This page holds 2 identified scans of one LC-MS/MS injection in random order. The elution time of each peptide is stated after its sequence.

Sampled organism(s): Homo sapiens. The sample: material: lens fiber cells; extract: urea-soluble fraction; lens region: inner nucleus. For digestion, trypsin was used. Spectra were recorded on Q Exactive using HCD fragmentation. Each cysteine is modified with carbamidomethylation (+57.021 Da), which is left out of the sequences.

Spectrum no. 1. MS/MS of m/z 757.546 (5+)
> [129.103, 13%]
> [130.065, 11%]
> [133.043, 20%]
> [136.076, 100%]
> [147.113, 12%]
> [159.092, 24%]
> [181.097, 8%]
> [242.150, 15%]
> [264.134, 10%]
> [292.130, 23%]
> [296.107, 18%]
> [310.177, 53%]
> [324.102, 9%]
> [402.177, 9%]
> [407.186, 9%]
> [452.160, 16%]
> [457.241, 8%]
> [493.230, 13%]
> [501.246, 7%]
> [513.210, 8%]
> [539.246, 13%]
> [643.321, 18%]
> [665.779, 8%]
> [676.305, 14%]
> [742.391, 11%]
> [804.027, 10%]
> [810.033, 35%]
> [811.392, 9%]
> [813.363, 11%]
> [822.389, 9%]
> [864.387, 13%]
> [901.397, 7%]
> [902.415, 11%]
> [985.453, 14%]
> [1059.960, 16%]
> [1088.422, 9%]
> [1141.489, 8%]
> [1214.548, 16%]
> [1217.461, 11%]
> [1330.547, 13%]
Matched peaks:
129.10 → y1-H2O
133.04 → C(cam) immonium
136.08 → Y immonium
147.11 → y1
159.09 → W immonium
242.15 → b2
264.13 → internal YQ-CO
292.13 → internal YQ
296.11 → internal CY-CO
310.18 → y2
324.10 → internal CY
402.18 → internal SGAW
407.19 → y7 2+
452.16 → internal CYQ
457.24 → b5
539.25 → y5
643.32 → b6
665.78 → y11 2+
676.31 → y6
742.39 → b7
810.03 → y20 3+
813.36 → y7
864.39 → y21 3+
902.42 → b8
1088.42 → y9
1214.55 → y20 2+
1217.46 → y10
1330.55 → y11
Best match: IQSGAWVCYQYPGYRGYQYILECDHHGGDYK (almost certain)
RT: 49.8 min

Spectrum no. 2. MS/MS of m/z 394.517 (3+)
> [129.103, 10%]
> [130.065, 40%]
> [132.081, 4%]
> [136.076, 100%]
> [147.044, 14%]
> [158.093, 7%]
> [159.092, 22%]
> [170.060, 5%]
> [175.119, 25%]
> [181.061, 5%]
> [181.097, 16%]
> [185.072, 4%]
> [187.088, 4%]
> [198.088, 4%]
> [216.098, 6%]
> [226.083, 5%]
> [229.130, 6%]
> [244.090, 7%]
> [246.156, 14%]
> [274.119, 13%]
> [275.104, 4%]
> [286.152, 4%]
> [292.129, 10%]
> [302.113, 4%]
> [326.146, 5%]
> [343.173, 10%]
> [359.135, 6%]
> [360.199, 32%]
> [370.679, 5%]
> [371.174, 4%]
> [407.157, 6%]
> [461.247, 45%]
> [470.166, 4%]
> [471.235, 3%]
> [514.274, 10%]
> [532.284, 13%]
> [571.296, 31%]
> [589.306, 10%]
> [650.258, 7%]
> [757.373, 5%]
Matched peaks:
136.08 → Y immonium
158.09 → y1-NH3
159.09 → W immonium
175.12 → y1
198.09 → internal TN-H2O
216.10 → internal TN
229.13 → y2-NH3
246.16 → y2
274.12 → b2-H2O
275.10 → b2-NH3
286.15 → y6-H2O 2+
292.13 → b2
302.11 → internal DW
343.17 → y3-NH3
359.14 → internal DWG
360.20 → y3
407.16 → b3
461.25 → y4
514.27 → y5-H2O
532.28 → y5
571.30 → y6-H2O
589.31 → y6
650.26 → b5
757.37 → y7-H2O
Best match: YQDWGATNAR (almost certain)
RT: 30.5 min